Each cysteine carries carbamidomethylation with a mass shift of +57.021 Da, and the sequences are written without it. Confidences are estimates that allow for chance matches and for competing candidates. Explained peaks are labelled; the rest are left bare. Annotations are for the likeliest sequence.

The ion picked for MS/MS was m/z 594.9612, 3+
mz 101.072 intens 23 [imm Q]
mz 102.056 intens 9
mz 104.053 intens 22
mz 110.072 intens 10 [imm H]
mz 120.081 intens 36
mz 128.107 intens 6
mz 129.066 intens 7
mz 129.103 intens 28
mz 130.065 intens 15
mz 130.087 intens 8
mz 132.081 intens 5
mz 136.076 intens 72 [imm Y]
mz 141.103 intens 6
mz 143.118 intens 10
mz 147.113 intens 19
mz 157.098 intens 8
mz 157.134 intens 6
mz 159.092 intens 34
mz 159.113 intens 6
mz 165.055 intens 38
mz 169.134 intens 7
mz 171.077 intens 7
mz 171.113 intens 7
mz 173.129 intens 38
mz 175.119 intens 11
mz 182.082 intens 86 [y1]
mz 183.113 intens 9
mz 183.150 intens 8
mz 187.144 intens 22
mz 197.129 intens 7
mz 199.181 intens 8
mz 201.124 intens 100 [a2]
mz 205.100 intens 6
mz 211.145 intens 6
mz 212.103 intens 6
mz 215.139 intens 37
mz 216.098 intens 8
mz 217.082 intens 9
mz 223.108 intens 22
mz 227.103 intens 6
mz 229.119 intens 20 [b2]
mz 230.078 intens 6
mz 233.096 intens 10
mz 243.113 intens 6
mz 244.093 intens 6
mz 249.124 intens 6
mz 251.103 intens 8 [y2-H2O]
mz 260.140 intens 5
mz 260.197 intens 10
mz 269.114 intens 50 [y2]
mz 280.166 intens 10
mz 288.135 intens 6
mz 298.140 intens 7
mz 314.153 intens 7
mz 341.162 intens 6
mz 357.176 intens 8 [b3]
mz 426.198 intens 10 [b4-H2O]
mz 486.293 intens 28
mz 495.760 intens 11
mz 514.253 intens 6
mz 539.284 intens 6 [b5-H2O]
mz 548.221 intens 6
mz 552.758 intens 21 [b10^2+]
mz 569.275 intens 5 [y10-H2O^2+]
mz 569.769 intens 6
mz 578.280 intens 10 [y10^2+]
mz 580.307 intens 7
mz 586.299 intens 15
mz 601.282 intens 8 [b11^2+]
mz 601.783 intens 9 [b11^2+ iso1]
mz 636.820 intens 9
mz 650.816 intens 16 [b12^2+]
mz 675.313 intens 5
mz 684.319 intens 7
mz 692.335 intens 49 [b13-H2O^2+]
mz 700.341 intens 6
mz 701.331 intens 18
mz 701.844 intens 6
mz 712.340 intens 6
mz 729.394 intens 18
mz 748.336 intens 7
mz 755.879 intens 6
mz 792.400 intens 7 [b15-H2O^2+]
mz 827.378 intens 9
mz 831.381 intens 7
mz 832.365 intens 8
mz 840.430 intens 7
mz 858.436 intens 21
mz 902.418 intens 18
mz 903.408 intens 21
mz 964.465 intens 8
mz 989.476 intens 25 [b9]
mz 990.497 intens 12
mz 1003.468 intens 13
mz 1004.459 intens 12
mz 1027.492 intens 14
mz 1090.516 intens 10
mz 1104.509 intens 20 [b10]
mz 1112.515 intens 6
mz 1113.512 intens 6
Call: DIQSIASHHDPVTISY, probability 99%
Modifications: none | Calculated monoisotopic mass: 1781.8584 Da | Mass error: +1.9 ppm | Intensity explained: 38% | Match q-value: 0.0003 | From protein: Uncharacterized protein LOC116295464 (LOC116295464, A0A6P8HUT7) | Residues: 283-298 | Precursor neutral mass: 1781.862 Da | Specificity: one end was not made by the enzyme | Residues the ladder does not order: D1-I2, S4-A6, S7-H9, T13-I14

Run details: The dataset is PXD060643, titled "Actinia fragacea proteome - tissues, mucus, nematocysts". Organism of origin: Actinia fragacea. Proteins were digested with trypsin. Which instrument and fragmentation? Q Exactive HF and HCD.